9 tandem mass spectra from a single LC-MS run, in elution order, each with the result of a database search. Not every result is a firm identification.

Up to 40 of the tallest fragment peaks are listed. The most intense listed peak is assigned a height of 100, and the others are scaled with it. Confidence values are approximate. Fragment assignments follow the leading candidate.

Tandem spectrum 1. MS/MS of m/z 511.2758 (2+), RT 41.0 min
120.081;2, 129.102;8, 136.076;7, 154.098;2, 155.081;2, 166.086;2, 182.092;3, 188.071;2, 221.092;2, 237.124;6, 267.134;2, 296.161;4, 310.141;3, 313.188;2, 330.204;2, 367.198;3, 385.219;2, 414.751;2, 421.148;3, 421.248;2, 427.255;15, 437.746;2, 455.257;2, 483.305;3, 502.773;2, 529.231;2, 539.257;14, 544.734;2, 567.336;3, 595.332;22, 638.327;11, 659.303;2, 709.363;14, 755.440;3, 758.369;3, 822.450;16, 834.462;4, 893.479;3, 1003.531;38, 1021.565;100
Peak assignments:
539.257	y_4
638.327	y_5 +V
709.363	y_6 +A
822.450	y_7 +L
893.479	y_8 +A
313.188	b_3 +QAL
182.092	b_2-H2O
296.161	b_3-NH3
367.198	b_4-NH3
136.076	Imm-Y
ID: QALAVSRNY [high, 99%]
Modified residues: none | Monoisotopic mass: 1020.5352 Da | Protein's organism: Homo sapiens | Neutral mass: 1020.537 Da

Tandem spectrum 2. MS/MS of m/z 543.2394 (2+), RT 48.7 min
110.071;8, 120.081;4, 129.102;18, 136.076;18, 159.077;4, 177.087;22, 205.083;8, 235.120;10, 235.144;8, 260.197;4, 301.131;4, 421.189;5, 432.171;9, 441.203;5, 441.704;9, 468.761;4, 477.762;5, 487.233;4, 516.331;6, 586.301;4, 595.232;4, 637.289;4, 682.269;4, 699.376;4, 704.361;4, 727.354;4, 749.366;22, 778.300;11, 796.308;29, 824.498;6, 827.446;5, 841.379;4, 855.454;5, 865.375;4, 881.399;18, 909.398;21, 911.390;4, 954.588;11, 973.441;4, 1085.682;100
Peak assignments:
177.087	y_2 +SA
432.171	b_3 +YMH
595.232	b_4 +Y
682.269	b_5 +S
796.308	b_6 +N
909.398	b_7 +I
159.077	y_2-H2O
637.289	y_6-NH3
778.300	b_6-H2O
881.399	a_7
110.071	Imm-H
136.076	Imm-Y
ID: YMHYSNISA [fairly high, 90%]
Modified residues: none | Monoisotopic mass: 1084.4648 Da | Protein's organism: Homo sapiens | Neutral mass: 1084.464 Da
Likely also present: VYSHVIQKL, 2+, precursor 543.82. Ions: y_2 260.197, b_4 487.233, b_5 586.301, y_7 824.498, b_7 827.446

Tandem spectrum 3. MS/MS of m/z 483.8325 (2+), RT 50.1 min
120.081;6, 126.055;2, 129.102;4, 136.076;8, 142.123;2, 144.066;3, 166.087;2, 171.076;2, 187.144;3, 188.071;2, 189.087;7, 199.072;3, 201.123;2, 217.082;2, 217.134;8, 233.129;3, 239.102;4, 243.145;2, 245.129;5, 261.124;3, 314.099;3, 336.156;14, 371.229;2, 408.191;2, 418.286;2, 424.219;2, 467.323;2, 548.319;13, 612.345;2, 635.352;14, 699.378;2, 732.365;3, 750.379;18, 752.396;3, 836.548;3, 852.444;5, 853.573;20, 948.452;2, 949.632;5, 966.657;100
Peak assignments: -
ID: unknown
Neutral mass: 965.650 Da

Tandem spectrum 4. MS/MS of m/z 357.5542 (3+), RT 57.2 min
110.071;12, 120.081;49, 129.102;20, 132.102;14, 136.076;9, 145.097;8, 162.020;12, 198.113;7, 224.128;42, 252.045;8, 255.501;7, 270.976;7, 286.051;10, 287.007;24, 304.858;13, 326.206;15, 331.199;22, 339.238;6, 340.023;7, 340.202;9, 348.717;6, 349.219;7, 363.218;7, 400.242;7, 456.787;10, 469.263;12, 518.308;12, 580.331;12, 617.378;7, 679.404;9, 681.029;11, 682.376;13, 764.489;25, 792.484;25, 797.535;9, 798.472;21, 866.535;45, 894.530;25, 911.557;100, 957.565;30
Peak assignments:
132.102	y_1 +L
580.331	b_5
679.404	b_6 +V
340.202	b_6 2+
792.484	b_7 +L
331.199	b_6-H2O 2+
764.489	a_7
110.071	Imm-H
120.081	Imm-F
ID: HRASKVLFL [medium, 80%]
Neutral mass: 1069.641 Da

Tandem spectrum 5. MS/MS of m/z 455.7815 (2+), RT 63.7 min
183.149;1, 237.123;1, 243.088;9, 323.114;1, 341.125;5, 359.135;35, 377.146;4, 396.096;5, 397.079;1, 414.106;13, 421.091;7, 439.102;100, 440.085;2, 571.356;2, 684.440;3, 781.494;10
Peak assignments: -
ID: no confident match
Neutral mass: 909.548 Da

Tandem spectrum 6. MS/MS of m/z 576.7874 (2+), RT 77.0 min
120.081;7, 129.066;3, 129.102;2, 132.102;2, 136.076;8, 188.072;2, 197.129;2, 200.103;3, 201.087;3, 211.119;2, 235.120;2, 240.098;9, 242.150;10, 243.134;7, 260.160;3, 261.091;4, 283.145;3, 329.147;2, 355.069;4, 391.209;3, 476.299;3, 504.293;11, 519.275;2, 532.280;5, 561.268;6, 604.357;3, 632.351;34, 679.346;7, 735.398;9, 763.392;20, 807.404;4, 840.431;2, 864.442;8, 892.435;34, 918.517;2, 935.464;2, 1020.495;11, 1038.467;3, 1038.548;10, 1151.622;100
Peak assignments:
532.280	b_5
679.346	b_6 +F
807.404	b_7 +Q
935.464	b_8 +Q
200.103	y_2-H2O
201.087	y_2-NH3
329.147	y_3-NH3
120.081	Imm-F
136.076	Imm-Y
ID: YPASLFQQQA [fairly high, 95%]
Modified residues: none | Monoisotopic mass: 1151.5611 Da | Protein's organism: Homo sapiens | Neutral mass: 1151.560 Da

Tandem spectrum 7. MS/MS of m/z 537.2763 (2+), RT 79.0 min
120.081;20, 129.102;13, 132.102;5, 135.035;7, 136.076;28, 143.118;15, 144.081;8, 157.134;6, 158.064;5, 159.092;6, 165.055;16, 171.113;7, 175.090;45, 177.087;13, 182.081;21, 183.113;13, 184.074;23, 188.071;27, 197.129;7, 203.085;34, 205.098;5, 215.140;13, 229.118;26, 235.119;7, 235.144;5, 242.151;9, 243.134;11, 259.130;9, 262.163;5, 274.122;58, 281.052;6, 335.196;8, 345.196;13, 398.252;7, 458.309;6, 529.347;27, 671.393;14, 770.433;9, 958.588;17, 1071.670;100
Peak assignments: -
ID: unassigned
Neutral mass: 1072.538 Da

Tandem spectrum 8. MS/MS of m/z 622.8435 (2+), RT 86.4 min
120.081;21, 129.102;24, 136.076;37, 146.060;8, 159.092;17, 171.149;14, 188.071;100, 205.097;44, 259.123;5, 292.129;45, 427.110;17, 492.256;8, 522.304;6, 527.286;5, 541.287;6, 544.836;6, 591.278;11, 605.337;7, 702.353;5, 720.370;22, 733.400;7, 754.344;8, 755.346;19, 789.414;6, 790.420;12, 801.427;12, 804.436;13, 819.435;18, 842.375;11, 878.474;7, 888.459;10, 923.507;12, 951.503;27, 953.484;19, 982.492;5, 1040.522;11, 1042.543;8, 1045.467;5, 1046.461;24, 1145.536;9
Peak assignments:
492.256	b_4
605.337	b_5 +L
733.400	b_6 +Q
804.436	b_7 +A
951.503	b_8 +F
923.507	a_8
120.081	Imm-F
136.076	Imm-Y
ID: RYTALQAFKF [fairly high, 85%]
Modified residues: none | Monoisotopic mass: 1243.6713 Da | Protein's organism: Homo sapiens | Neutral mass: 1243.672 Da

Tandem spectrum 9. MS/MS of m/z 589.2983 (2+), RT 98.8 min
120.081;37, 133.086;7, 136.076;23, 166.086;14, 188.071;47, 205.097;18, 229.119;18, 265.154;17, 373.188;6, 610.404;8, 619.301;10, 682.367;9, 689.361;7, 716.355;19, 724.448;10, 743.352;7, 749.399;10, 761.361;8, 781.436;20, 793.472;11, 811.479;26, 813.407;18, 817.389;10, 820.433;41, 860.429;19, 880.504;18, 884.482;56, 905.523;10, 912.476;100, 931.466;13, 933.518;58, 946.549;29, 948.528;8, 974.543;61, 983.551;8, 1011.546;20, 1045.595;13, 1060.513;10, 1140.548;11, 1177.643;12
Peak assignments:
761.361	b_7
860.429	b_8 +V
931.466	b_9 +A
1060.513	b_10 +E
229.119	y_2-H2O
743.352	b_7-H2O
120.081	Imm-F
ID: FPFQPGSVAEV [fairly high, 85%]
Modified residues: none | Monoisotopic mass: 1176.5815 Da | Protein's organism: Homo sapiens | Neutral mass: 1176.582 Da

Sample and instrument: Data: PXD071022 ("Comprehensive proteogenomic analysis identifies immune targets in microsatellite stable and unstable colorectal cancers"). The material is from Homo sapiens. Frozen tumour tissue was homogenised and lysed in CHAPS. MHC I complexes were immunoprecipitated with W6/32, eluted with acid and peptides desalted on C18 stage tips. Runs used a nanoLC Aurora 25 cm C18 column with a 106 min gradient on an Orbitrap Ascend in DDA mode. Sample details: material: primary tumor tissue (colon); clinical group: colorectal adenocarcinoma; extract: HLA class I peptides (W6/32 immunoprecipitation). Data were acquired on peptides that had not been treated with a protease. Mass spectrometer used: Orbitrap Ascend.